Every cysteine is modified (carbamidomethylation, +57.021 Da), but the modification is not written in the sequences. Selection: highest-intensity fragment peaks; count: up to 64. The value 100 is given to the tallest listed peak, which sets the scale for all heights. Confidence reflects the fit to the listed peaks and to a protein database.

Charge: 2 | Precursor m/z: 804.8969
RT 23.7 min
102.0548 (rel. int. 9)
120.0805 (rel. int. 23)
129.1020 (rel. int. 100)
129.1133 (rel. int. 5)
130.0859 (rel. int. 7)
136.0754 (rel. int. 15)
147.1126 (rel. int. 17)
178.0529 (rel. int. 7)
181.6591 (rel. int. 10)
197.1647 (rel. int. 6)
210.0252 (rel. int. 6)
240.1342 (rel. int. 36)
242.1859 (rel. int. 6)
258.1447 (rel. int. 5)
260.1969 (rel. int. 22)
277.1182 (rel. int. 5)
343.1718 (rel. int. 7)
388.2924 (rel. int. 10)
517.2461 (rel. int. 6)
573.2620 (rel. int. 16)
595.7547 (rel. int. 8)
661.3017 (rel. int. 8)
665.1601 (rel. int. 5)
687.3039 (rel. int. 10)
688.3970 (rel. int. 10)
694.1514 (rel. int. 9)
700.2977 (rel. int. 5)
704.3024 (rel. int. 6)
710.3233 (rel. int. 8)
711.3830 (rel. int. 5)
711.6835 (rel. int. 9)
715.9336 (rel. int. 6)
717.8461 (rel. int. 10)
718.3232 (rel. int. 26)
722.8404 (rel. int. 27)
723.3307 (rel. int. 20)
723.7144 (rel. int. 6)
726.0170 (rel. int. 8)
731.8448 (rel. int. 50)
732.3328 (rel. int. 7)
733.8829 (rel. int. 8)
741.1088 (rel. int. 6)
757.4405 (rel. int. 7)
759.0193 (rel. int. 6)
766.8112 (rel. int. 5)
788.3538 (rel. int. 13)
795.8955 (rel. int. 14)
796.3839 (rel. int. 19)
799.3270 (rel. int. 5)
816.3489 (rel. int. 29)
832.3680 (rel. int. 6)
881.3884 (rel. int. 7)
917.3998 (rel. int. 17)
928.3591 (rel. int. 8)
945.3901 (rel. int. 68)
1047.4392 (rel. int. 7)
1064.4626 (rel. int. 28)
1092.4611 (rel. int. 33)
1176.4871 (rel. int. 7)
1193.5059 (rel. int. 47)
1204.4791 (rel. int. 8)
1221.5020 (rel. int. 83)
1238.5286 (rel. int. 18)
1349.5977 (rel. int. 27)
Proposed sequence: RGETENEEFEKLK (confident, 99%)
Molecular formula: C68H109N19O26
Cleavages seen: 9 of 12
Identified fragments: 129.1020 -> y(1)-18, 1221.5020 -> b(10), 945.3901 -> b(8), 731.8448 -> b(12)^2, 1193.5059 -> a(10), 240.1342 -> internal-EK-18, 1092.4611 -> b(9), 816.3489 -> b(7), 1064.4626 -> a(9), 1349.5977 -> b(11), 722.8404 -> b(12)-18^2, 120.0805 -> imm. F, 260.1969 -> y(2), 723.3307 -> b(12)-17^2, 796.3839 -> precursor-17^2, 917.3998 -> a(8), 147.1126 -> y(1), 573.2620 -> b(5), 795.8955 -> precursor-18^2, 788.3538 -> a(7), 388.2924 -> y(3), 687.3039 -> b(6), 717.8461 -> y(12)-18^2, 102.0548 -> imm. E, 1204.4791 -> b(10)-17, 928.3591 -> b(8)-17, 130.0859 -> y(1)-17, 343.1718 -> b(3), 242.1859 -> y(2)-18, 799.3270 -> b(7)-17, 129.1133 -> a(1), 277.1182 -> internal-EF, 258.1447 -> internal-EK

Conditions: The sample originates from Mus musculus. The sample: material: keratinocytes; genotype: Cre-inducible TurboID-MAP3K1 transgenic. Digestion enzyme: trypsin. Measured on Orbitrap Eclipse (HCD).